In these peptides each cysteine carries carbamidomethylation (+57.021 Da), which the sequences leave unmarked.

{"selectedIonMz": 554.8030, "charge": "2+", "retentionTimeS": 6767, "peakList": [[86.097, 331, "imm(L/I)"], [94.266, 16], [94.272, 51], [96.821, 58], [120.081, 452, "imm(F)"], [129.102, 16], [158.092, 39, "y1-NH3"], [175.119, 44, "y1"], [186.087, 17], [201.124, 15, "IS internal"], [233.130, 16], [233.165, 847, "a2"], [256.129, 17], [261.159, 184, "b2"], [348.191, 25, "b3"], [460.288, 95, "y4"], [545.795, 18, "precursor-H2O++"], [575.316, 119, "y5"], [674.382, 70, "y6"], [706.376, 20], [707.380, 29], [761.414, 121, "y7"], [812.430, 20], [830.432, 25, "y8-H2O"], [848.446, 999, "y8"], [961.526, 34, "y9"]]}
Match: FISSVDSVVR
Confidence: confident
Mods: none
Monoisotopic mass: 1107.5924 Da
Matched intensity: 93%
Backbone bonds with an ion: 7 of 9
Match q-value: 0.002
Precursor neutral mass: 1107.591 Da
Peptide ends: one end was not made by the enzyme
Order not fixed by the main ion series: S7-V9

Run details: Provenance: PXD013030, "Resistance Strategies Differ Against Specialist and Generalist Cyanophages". The enzyme used for digestion was trypsin. The instrument was Q Exactive, and the fragmentation method was HCD.